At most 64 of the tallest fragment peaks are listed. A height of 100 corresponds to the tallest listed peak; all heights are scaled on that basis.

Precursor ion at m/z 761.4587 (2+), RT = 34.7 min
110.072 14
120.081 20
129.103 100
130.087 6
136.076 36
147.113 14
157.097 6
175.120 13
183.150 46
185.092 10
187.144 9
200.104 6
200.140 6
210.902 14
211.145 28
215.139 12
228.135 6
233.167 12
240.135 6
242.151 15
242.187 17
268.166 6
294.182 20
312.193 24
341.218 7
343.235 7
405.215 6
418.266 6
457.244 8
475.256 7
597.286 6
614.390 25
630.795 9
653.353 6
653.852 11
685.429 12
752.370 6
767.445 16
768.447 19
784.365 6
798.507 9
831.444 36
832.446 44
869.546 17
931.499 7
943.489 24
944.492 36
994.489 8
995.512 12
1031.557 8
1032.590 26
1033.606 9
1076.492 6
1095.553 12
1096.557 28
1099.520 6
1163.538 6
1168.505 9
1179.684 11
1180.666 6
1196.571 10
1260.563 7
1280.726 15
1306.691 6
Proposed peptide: IKTFYALAPVATVK, high
Modifications: none | Monoisotopic mass: 1520.8967 Da | Precursor error: +4.1 ppm | Explained intensity: 31% | Cleavages seen: 8 of 13 | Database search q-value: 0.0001 | Source protein: Gastric triacylglycerol lipase (LIPF, P07098) | Protein's organism: Homo sapiens | Measured neutral mass: 1520.903 Da
Annotation: 120.081 is immonium F | 129.103 is y1-H2O | 130.087 is y1-NH3 | 136.076 is immonium Y | 147.113 is y1 | 242.187 is b2 | 268.166 is APV internal | 343.235 is b3 | 418.266 is y4 | 614.390 is y6 | 685.429 is y7 | 798.507 is y8 | 869.546 is y9 | 1179.684 is y11 | 1280.726 is y12

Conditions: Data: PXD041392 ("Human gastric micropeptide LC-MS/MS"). Sample from Homo sapiens. The digesting enzyme was trypsin. Tandem mass spectra were obtained on Orbitrap Fusion Lumos by means of HCD fragmentation.